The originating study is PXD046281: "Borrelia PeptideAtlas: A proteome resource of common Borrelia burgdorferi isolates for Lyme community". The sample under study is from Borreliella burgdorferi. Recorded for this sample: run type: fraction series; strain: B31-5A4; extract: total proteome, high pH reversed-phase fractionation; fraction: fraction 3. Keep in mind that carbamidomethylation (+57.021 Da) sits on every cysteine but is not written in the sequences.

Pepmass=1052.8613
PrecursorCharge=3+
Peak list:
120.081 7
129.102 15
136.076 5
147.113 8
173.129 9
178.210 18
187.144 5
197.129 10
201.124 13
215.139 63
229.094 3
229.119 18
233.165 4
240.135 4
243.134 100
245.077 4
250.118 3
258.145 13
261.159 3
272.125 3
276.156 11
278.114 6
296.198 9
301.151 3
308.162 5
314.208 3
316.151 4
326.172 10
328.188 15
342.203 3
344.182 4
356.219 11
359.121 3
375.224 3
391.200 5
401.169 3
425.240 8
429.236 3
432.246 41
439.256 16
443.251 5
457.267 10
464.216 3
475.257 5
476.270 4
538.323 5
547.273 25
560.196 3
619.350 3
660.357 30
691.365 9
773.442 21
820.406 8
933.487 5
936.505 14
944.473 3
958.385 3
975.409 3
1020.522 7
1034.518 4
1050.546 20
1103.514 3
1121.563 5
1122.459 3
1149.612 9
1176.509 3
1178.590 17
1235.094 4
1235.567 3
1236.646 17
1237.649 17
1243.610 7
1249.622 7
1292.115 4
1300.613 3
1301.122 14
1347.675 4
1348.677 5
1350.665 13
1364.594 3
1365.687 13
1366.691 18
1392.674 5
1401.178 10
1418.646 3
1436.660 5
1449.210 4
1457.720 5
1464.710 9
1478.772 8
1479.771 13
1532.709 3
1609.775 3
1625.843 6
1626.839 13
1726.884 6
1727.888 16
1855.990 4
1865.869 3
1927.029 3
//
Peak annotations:
- 147.113: y1 +K
- 276.156: y2 +E
- 375.224: y3 +V
- 432.246: y4 +G
- 547.273: y5 +D
- 660.357: y6 +I
- 773.442: y7 +I
- 936.505: y8 +Y
- 1050.546: y9 +N
- 1149.612: y10 +V
- 1236.646: y11 +S
- 1365.687: y12 +E
- 1478.772: y13 +L
- 1625.843: y14 +F
- 1726.884: y15 +T
- 1121.563: y20++
- 1243.610: y22++ +EN[+0.9840]
- 1301.122: y23++ +D
- 1401.178: y25++ +TV
- 1457.720: y26++ +I
- 243.134: b2 +LE
- 356.219: b3 +I
- 457.267: b4 +T
- 129.102: y1-H2O
- 258.145: y2-H2O
- 1347.675: y12-H2O
- 1348.677: y12-NH3
- 1235.094: y22-NH3++
- 1292.115: y23-H2O++
- 1392.674: y25-NH3++
- 1449.210: y26-NH3++
- 439.256: b4-H2O
- 538.323: b5-H2O
- 215.139: a2
- 173.129: int(TV-CO)
- 201.124: int(TV)
- 229.119: int(ID)
- 233.165: int(FL-CO)
- 245.077: int(DE)
- 250.118: int(NY-CO)
- 261.159: int(FL)
- 272.125: int(DGV)
- 278.114: int(NY)
- 296.198: int(ITV-H2O)
- 301.151: int(SVN)
- 314.208: int(ITV)
- 316.151: int(TVD)
- 326.172: int(EIT-H2O)
- 342.203: int(IID)
- 344.182: int(EIT)
- 359.121: int(EN[+0.9840]N)
- 391.200: int(NYI)
- 401.169: int(DGVE)
- 429.236: int(ITVD)
- 443.251: int(EITV)
- 464.216: int(SVNY)
- 120.081: imm F
- 136.076: imm Y
- 1237.649: y11 iso1
- 1366.691: y12 iso1
- 1479.771: y13 iso1
Ranked matches:
1. LEITVDEN[+0.9840]NSDAKTFLESVNYIIDGVEK 70%
2. LEITVDENNSDAKTFLESVNYIIDGVEK via the M+1 peak 10%
3. LEITVDENN[+0.9840]SDAKTFLESVNYIIDGVEK 10%
Measured neutral mass: 3155.562 Da